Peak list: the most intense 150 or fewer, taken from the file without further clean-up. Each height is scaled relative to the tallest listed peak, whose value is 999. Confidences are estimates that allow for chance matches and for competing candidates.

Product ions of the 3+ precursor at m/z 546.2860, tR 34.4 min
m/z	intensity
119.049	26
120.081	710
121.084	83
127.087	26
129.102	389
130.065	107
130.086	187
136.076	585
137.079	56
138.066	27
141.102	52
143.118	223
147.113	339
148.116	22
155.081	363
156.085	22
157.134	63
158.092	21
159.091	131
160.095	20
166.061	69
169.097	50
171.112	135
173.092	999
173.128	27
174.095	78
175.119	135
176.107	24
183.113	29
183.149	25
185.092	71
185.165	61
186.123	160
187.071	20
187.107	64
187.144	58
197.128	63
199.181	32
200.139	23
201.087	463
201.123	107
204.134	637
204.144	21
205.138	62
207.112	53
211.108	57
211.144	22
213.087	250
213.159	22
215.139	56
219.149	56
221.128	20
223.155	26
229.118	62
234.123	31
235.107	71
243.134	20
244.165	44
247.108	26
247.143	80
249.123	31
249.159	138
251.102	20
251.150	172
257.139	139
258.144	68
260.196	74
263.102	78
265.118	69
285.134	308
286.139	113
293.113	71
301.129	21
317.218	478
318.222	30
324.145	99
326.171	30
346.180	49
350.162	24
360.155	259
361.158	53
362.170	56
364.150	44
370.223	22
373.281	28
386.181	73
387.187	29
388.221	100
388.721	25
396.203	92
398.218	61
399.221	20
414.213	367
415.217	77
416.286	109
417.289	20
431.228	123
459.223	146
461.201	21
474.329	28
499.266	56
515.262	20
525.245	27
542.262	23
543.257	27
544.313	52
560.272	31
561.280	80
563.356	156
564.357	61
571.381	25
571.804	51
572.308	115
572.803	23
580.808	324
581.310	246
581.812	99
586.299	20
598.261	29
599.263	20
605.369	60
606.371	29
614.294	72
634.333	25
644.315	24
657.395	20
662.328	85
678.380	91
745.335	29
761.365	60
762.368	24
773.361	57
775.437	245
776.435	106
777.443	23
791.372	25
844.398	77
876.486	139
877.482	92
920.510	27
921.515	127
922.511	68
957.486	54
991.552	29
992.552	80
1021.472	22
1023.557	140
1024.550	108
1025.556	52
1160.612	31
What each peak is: 173.092 is a2 | 120.081 is F immonium | 204.134 is y2 | 136.076 is Y immonium | 317.218 is y3 | 201.087 is b2 | 129.102 is y1-18 | 414.213 is int YIH | 147.113 is y1 | 580.808 is y10^2+ | 285.134 is int HF | 360.155 is int PDF | 213.087 is int PD | 581.310 is y10^2+ isotope | 775.437 is y7 | 143.118 is int LG-28 | 130.086 is y1-17 | 251.150 is int IH | 186.123 is y2-18 | 563.356 is y5 | 459.223 is b4-18 | 1023.557 is y9 | 257.139 is int HF-28 | 876.486 is y8 | 171.112 is int LG | 572.308 is int PDFVL | 286.139 is int HF isotope | 416.286 is y4 | 776.435 is y7 isotope | 388.221 is y7^2+ | 581.812 is y10^2+ 2nd isotope | 877.482 is y8 isotope | 678.380 is y6 | 121.084 is F immonium isotope | 247.143 is int FV | 561.280 is int YIHF | 174.095 is a2 isotope | 263.102 is int DF | 415.217 is int YIH isotope | 844.398 is b7-18 | 386.181 is int HFT | 614.294 is b5 | 185.092 is int PD-28 | 293.113 is int EY | 235.107 is int DF-28 | 265.118 is int EY-28 | 187.107 is y2-17 | 205.138 is y2 isotope | 398.218 is int IHF | 564.357 is y5 isotope | 185.165 is int VL-28 | 761.365 is b6 | 137.079 is Y immonium isotope | 362.170 is int DFV | 219.149 is int FV-28 | 499.266 is int IHFT | 361.158 is int PDF isotope | 571.804 is y10-18^2+ | 364.150 is b3 | 1160.612 is y10 | 249.123 is int FT | 318.222 is y3 isotope | 387.187 is int HFT isotope | 543.257 is int EYIH | 223.155 is int IH-28 | 388.721 is y7^2+ isotope | 762.368 is b6 isotope | 777.443 is y7 2nd isotope | 148.116 is y1 isotope | 213.159 is int VL | 461.201 is int FTPD | 417.289 is y4 isotope | 221.128 is int FT-28 | 586.299 is a5 | 399.221 is int IHF isotope
Peptide call: AEYIHFTPDFVLGK 99%
Modified residues: none | Error: +4.0 ppm | Bonds covered: 12 of 13 | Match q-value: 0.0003

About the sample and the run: Cleaved with trypsin. MS2 spectra: HCD, acquired on Q Exactive.